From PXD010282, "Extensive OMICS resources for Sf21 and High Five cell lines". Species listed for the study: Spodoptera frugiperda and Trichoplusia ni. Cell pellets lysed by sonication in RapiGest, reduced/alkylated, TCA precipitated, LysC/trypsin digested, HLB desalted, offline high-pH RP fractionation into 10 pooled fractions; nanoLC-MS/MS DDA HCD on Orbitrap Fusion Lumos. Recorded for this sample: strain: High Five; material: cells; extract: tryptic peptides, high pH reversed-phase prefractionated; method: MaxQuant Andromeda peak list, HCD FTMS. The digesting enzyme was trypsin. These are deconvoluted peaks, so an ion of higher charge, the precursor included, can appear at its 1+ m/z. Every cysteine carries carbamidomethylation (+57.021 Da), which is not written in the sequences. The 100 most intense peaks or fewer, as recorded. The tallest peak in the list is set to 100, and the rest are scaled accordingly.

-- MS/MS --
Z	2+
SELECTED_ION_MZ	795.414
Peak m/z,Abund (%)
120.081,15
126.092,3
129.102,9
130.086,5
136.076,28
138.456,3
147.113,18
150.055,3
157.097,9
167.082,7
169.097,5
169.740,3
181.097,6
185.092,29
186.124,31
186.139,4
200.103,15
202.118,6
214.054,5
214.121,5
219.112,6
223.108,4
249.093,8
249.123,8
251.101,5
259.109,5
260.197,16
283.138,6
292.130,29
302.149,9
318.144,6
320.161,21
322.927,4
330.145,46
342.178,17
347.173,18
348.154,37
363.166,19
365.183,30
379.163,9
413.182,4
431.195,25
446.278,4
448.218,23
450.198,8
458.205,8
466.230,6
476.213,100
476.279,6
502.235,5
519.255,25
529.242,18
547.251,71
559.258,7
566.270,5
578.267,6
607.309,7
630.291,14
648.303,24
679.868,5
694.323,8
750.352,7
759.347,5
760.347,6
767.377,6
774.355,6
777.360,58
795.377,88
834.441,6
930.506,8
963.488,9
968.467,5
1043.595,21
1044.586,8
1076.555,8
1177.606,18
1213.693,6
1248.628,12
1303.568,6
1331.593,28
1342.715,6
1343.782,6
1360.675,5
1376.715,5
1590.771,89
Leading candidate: NVQATLENIDTMLK
Confidence: 90%
Molecular formula: C67H116N18O24S; Bonds covered: 9 of 13; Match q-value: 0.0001; Source protein: Structural maintenance of chromosomes protein 5 (LOC113499235, A0A7E5W5D6); Taxon: Trichoplusia ni; Order taken from the database: N1-V2, N8-I9, D10-M12
What each peak is: y1-H2O = 129.102 | y1-NH3 = 130.086 | y1 = 147.113 | a2 = 186.124 | b2 = 214.121 | y2 = 260.197 | b3 = 342.178 | y5 = 607.309 | y7 = 834.441 | y8 = 963.488 | y9 = 1076.555 | y10 = 1177.606 | y11 = 1248.628 | y12 = 1376.715